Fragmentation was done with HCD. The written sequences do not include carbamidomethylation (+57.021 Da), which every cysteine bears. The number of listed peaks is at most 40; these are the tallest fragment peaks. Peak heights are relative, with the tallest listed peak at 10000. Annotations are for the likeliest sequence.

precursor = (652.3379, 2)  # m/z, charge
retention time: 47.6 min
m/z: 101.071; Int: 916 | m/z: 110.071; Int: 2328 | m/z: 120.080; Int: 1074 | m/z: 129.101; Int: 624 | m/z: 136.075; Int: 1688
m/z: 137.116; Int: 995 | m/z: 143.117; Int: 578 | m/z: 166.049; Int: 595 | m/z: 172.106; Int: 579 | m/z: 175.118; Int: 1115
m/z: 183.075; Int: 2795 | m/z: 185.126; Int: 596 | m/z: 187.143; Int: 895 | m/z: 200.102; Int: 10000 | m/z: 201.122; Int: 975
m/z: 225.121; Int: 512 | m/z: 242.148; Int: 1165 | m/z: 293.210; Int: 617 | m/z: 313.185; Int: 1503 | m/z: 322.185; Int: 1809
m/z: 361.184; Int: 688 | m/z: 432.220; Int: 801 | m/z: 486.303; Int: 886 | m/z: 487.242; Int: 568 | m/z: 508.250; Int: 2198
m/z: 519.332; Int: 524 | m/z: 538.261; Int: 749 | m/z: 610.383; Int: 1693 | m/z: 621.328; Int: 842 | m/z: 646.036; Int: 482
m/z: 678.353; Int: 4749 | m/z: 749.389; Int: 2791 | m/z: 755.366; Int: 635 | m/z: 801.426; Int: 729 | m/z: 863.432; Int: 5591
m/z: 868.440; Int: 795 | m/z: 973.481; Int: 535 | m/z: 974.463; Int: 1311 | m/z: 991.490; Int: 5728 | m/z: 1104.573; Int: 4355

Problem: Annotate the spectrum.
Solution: 175.118 y1 +R, 322.185 y2 +F, 508.250 y4 +GE, 621.328 y5 +L, 678.353 y6 +G, 749.389 y7 +A, 863.432 y8 +N, 432.220 y8 2+, 991.490 y9 +Q, 1104.573 y10 +I, 200.102 b2 +AQ, 313.185 b3 +I, 973.481 y9-H2O, 974.463 y9-NH3, 487.242 y9-H2O 2+, 183.075 b2-NH3, 538.261 b5-NH3, 172.106 a2, 242.148 QI internal, 101.071 Q immonium, 120.080 F immonium

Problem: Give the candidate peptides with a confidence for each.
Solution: AQIQNAGLGEFR - 0.99

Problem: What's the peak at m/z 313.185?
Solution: m/z 313.185 is due to b3, that is, the first 3 residues (AQI), charge 1+.